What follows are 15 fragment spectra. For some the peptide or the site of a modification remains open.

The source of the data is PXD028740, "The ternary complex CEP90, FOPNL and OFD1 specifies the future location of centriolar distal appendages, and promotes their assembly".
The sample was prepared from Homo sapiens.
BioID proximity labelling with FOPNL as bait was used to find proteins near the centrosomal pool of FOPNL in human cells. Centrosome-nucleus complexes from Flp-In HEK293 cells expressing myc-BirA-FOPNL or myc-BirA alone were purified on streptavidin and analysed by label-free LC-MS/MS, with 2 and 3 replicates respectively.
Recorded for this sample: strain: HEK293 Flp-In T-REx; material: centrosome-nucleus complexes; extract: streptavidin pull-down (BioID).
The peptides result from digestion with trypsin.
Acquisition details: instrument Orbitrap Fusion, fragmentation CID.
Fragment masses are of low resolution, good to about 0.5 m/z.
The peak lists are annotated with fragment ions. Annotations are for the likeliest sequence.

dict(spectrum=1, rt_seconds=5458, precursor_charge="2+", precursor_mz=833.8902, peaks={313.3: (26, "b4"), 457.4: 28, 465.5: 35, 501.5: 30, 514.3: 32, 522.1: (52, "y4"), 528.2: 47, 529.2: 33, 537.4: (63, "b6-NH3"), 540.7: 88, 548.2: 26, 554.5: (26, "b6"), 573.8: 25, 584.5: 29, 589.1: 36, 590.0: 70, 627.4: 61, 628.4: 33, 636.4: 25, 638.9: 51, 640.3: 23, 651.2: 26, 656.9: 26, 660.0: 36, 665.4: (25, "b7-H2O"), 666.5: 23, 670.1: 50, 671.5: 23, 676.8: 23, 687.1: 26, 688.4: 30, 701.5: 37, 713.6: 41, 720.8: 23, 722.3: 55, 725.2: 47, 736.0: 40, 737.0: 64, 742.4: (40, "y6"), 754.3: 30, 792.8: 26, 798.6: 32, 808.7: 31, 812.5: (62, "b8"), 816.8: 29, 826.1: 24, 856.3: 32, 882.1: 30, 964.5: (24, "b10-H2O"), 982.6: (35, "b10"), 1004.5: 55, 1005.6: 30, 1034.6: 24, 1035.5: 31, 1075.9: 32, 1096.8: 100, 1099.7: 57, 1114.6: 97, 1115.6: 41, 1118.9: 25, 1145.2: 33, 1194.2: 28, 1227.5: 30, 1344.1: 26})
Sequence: IGAAIQEELGYNC(cam)QT
Confidence: toss-up

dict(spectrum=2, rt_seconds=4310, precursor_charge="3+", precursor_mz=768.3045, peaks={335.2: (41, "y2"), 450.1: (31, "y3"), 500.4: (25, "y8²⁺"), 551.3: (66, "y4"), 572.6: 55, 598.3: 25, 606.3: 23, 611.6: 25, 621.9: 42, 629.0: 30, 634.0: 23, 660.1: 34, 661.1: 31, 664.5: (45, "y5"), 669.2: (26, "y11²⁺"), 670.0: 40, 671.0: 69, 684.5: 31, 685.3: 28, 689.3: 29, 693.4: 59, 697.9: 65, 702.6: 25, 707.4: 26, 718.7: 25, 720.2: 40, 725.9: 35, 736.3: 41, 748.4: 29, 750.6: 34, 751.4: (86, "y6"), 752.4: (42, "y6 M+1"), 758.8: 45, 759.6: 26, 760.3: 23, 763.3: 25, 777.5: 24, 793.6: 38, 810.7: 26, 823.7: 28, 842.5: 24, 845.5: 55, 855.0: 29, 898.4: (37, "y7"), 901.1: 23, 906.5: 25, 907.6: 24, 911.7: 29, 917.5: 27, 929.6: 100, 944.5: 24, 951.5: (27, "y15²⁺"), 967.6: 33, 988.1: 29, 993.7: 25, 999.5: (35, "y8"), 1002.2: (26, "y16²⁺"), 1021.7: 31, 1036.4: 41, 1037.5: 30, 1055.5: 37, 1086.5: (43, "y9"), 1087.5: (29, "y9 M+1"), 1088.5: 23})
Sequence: N(deam)GQTNC(cam)YQSYSTM(ox)SITDC(cam)R
Confidence: likely
Close rivals: NGQTN(deam)C(cam)YQSYSTM(ox)SITDC(cam)R (long shot); NGQTNC(cam)YQ(deam)SYSTM(ox)SITDC(cam)R (long shot); NGQ(deam)TNC(cam)YQSYSTM(ox)SITDC(cam)R (long shot)
Species: Bos taurus

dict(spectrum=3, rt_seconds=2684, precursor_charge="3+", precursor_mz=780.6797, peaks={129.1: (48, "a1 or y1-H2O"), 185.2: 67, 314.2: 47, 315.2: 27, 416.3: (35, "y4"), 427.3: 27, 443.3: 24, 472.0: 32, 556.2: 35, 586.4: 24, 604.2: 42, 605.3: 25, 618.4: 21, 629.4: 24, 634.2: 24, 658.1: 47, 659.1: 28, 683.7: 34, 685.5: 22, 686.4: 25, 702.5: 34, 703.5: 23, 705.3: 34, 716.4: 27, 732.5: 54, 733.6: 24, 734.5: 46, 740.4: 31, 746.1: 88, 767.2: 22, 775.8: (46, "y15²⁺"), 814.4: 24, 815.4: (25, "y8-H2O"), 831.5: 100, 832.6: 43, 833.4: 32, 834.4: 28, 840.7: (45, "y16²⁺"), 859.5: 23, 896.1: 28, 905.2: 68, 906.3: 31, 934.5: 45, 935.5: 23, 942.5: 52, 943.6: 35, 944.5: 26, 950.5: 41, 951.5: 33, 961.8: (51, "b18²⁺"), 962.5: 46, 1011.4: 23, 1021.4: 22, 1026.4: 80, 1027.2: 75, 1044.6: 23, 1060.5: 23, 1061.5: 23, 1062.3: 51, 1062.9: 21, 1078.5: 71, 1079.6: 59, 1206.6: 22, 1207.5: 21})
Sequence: RASWASEN(deam)GETDAEGTQMTPAK picked at isotope +2
Confidence: toss-up

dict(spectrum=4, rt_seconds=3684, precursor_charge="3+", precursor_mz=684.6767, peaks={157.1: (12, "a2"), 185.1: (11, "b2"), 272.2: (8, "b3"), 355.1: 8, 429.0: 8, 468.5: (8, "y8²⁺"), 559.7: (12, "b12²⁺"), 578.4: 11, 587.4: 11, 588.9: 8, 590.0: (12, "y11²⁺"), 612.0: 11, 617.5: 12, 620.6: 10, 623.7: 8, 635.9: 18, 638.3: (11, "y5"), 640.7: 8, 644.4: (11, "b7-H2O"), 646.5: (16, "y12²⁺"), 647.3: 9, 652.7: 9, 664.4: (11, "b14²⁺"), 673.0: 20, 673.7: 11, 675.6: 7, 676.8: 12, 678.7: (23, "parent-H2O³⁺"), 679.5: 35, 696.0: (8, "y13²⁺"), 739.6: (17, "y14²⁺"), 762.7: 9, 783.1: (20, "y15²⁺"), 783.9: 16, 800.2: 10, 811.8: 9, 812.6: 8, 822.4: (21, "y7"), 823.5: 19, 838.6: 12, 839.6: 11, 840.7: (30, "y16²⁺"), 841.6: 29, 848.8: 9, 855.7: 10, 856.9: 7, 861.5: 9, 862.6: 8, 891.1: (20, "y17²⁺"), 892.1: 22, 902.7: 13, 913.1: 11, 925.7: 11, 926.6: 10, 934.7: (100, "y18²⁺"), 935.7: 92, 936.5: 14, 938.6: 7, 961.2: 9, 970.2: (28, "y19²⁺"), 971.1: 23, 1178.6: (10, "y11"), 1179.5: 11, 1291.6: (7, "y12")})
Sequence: LASTN(deam)SSVLGADLPSSM(ox)KEK
Confidence: very likely
PTMs: deamidation on N5 and oxidation on M17 | Chemical formula: C85H146N22O34S | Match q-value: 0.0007 | Species: Homo sapiens

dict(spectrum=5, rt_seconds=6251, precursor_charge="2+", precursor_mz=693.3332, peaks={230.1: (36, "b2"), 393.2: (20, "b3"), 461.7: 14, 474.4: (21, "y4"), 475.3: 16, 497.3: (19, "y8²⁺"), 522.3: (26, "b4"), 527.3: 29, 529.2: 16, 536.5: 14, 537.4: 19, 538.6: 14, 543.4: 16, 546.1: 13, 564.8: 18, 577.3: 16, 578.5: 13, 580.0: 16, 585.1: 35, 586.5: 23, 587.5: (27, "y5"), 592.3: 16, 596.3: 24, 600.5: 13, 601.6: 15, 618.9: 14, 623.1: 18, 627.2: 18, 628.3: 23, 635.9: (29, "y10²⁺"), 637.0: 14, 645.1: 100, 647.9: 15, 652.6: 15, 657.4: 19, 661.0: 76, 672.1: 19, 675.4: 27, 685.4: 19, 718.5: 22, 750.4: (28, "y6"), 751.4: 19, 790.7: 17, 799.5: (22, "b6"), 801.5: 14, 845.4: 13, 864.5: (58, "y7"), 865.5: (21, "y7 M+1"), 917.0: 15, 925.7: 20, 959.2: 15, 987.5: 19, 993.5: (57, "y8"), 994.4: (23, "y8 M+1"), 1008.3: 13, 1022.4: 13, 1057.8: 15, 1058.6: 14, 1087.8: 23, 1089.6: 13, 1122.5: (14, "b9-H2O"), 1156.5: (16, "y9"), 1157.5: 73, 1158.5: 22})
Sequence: N(deam)NYENYIDIVK
Confidence: likely
Close rivals: NN(deam)YENYIDIVK (long shot)
Species: Homo sapiens

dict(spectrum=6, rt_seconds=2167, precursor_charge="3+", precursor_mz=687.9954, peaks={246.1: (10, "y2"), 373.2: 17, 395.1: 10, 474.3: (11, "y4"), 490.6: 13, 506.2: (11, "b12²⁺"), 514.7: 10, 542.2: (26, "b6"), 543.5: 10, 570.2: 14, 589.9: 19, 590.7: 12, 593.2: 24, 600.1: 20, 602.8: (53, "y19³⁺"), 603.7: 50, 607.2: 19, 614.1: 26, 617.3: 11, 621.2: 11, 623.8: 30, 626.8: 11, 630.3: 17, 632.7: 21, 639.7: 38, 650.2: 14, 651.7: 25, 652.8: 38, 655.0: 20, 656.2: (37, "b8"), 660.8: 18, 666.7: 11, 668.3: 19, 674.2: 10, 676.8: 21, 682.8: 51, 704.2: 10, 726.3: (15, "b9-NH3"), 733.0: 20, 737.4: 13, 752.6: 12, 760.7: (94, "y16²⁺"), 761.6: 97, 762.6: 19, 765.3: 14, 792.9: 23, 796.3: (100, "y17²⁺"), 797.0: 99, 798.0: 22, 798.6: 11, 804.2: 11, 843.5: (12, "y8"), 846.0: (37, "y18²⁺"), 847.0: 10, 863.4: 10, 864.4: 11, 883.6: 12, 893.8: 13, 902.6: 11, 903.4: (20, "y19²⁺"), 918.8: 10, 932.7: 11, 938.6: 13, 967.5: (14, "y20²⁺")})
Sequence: GAQDVAGGSNPGAHNPSAN(deam)LAR
Confidence: very likely
Close rivals: GAQDVAGGSNPGAHN(deam)PSANLAR (long shot)
PTMs: deamidation on N19 | Chemical formula: C83H132N30O32 | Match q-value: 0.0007 | Species: Homo sapiens

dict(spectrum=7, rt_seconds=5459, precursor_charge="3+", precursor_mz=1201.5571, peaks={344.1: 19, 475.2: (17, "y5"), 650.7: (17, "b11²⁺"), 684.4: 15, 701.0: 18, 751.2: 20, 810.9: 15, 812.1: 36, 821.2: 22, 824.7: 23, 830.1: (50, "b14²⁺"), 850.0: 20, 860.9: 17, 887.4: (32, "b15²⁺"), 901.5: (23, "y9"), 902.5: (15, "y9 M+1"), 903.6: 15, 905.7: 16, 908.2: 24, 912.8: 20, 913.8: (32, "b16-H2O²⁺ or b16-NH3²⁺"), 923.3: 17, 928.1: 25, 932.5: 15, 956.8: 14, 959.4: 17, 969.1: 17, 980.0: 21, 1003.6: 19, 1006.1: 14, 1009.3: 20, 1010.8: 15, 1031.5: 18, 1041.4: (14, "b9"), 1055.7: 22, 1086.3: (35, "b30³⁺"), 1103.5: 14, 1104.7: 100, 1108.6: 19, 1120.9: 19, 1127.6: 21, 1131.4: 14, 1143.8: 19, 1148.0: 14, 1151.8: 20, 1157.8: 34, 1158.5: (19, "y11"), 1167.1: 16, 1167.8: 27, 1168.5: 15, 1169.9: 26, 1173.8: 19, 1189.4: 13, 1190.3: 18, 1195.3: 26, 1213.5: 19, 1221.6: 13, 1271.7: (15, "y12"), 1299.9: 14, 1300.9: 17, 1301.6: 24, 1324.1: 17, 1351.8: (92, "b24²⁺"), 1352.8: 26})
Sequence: N(deam)HLSGEIC(cam)EMQTEELAGNSETLKEPETVGAQSI
Confidence: long shot
Close rivals: NHLSGEIC(cam)EMQ(deam)TEELAGNSETLKEPETVGAQSI (long shot); NHLSGEIC(cam)EMQTEELAGN(deam)SETLKEPETVGAQSI (long shot)

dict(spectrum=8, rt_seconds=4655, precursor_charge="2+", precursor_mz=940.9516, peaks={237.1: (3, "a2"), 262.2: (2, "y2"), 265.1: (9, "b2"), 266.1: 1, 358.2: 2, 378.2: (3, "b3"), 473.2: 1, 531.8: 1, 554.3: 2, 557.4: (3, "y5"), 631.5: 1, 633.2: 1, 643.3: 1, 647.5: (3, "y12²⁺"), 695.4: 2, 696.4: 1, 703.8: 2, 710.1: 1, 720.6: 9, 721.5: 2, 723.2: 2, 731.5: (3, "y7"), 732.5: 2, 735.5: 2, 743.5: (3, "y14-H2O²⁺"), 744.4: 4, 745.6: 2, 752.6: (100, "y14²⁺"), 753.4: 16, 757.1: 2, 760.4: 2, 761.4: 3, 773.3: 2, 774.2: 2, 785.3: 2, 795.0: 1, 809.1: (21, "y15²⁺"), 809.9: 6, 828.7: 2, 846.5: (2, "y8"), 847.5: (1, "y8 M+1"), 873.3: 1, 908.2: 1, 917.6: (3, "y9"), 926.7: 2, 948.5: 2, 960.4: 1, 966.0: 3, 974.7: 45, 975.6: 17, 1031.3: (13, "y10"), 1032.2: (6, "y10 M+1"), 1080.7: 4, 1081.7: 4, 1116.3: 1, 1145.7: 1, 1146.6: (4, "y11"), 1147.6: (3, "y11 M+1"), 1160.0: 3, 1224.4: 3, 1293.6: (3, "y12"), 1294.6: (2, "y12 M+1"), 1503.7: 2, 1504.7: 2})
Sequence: TYIPLM(ox)DNADSSPVVDK
Confidence: near certain
PTMs: oxidation on M6 | Chemical formula: C81H129N19O30S | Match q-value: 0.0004 | Species: Homo sapiens

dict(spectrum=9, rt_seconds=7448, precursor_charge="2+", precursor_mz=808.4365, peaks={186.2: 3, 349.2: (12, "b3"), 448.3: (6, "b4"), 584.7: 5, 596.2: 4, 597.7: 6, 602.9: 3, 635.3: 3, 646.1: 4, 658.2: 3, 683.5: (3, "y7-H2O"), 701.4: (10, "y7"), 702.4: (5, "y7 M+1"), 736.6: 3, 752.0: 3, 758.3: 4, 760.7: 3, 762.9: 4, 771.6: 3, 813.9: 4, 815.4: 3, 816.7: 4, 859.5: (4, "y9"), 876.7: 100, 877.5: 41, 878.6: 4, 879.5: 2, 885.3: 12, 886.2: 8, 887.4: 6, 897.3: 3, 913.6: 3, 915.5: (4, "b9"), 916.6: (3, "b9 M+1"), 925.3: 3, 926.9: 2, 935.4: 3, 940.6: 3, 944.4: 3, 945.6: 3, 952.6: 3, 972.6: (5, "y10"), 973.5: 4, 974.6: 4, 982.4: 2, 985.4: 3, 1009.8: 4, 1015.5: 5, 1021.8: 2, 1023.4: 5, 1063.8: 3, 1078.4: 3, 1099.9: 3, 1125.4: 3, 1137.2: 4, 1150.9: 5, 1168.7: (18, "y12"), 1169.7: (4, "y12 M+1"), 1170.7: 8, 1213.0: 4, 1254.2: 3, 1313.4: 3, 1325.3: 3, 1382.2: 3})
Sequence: GYQVPVLGTPSLLGQS
Confidence: likely

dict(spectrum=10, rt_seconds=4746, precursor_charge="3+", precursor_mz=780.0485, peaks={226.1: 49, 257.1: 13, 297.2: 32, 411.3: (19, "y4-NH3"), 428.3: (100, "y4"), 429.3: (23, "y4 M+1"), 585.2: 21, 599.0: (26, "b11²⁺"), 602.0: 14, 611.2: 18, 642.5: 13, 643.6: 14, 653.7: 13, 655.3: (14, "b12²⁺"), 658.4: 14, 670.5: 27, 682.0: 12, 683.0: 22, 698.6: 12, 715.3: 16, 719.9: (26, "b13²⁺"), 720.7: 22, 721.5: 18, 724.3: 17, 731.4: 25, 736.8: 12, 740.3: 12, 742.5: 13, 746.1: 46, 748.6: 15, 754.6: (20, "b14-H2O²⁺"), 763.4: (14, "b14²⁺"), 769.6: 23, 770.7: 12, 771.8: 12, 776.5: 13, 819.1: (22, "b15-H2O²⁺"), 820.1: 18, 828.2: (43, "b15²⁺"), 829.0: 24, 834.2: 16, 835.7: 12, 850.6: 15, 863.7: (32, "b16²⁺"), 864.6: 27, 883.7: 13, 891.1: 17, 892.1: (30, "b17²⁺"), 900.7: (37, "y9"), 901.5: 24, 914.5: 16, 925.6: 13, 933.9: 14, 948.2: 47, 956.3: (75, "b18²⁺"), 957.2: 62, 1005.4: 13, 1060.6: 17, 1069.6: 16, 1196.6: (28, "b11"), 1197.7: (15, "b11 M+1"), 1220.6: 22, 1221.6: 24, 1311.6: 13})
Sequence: VM(ox)SNLVEHNGVLESEAGQPQAL
Confidence: likely

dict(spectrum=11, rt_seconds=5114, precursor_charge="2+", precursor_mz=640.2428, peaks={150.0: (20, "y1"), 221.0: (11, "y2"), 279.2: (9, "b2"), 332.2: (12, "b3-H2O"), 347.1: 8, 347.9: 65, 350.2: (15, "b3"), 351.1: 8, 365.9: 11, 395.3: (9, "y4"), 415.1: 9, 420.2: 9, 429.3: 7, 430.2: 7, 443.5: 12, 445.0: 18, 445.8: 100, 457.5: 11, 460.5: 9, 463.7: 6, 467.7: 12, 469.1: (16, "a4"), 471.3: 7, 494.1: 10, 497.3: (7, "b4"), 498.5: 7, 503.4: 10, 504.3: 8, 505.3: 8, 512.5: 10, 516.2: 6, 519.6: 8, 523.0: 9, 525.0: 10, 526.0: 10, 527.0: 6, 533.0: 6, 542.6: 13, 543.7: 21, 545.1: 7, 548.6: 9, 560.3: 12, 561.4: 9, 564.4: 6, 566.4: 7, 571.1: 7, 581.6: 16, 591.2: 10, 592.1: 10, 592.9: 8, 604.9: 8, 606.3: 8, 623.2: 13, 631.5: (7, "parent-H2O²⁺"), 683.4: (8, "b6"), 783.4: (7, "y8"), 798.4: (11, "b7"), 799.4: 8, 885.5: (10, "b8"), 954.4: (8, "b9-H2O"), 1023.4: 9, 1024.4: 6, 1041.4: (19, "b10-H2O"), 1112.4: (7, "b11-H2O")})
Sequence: YDAFGEDSSSAM
Confidence: near certain
PTMs: none | Chemical formula: C53H74N12O23S | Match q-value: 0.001 | Species: Homo sapiens

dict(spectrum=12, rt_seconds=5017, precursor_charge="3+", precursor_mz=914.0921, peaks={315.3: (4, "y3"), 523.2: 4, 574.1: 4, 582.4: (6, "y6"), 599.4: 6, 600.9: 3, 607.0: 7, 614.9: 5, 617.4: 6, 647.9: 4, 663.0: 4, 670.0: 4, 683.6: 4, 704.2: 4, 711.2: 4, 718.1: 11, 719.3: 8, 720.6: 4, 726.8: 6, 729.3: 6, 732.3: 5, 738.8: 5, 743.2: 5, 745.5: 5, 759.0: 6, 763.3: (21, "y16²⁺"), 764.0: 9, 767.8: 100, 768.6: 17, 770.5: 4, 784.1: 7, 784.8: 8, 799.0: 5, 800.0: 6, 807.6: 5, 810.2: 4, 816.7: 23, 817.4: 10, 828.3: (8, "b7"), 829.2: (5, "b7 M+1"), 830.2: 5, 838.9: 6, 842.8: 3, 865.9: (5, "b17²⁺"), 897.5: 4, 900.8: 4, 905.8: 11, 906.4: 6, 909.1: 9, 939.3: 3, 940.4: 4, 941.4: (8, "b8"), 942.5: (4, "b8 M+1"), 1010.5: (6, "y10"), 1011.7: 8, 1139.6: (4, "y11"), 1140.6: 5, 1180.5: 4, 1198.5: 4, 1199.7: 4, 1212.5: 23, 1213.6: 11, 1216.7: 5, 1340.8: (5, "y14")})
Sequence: DTEHDMVISTSPSGGSEADIEGPLPAK
Confidence: very likely
PTMs: none | Chemical formula: C114H182N30O46S | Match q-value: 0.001 | Species: Homo sapiens

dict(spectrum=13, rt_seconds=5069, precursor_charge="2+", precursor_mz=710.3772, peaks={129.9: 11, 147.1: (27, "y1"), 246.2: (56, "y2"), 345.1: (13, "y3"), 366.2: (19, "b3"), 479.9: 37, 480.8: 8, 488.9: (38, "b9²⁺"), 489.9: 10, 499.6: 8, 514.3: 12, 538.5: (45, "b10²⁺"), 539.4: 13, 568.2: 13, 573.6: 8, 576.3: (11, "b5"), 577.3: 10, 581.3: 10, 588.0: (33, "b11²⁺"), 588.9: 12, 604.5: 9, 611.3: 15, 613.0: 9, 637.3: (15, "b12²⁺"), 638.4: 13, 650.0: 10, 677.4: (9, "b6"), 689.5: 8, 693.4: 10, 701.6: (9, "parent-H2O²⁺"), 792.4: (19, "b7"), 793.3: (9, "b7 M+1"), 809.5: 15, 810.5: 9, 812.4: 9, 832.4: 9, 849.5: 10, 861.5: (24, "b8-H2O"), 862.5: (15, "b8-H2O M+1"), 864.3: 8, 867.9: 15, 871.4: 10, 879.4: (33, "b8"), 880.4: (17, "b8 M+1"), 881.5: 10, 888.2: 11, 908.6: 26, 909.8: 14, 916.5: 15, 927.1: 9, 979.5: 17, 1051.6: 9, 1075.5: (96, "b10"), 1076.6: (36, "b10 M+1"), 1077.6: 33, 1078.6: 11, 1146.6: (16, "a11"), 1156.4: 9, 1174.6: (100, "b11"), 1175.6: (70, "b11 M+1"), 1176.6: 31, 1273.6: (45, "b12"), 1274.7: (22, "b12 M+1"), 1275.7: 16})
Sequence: DHIPITDSPVVVQ
Confidence: near certain
PTMs: none | Chemical formula: C63H102N16O21 | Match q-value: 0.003 | Species: Homo sapiens

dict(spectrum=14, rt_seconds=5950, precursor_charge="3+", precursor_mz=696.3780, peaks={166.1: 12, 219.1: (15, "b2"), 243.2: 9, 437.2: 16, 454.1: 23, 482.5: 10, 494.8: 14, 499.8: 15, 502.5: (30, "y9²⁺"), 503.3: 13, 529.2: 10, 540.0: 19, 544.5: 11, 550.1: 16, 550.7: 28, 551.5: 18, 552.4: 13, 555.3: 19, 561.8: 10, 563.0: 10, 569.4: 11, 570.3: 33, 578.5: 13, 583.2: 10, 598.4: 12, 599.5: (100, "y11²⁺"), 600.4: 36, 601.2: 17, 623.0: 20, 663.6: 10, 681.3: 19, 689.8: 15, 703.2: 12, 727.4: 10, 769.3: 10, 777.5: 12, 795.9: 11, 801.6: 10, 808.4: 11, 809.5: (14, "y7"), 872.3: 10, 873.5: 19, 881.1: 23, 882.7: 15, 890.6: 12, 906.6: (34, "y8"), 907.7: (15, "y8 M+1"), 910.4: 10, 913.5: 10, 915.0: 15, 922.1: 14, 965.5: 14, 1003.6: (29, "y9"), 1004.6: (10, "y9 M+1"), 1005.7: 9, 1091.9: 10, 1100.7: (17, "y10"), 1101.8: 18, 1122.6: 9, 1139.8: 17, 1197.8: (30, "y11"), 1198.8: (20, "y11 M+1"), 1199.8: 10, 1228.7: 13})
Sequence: SMVTATEVAPPPPPVEVPIR
Confidence: very likely
PTMs: none | Chemical formula: C94H155N23O28S | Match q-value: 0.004 | Species: Homo sapiens

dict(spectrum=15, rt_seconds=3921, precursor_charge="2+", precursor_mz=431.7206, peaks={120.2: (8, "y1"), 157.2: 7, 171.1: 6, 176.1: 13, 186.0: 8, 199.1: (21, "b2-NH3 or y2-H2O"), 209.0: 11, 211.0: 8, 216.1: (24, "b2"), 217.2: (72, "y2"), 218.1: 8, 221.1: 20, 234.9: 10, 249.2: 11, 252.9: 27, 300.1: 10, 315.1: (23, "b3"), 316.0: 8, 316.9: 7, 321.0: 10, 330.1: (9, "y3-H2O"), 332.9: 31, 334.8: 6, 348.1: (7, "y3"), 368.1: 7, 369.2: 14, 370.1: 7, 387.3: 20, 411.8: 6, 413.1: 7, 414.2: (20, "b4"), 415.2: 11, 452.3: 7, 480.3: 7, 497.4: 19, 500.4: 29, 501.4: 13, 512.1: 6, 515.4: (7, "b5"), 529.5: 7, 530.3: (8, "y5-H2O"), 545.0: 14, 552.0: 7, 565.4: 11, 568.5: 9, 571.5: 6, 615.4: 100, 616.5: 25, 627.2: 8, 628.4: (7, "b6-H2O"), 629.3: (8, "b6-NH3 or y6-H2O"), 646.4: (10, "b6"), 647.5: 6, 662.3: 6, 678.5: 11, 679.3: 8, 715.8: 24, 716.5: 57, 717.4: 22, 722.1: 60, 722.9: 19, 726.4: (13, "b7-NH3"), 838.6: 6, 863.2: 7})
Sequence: TNVVTMPT
Confidence: near certain
PTMs: none | Chemical formula: C36H63N9O13S | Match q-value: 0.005 | Species: Homo sapiens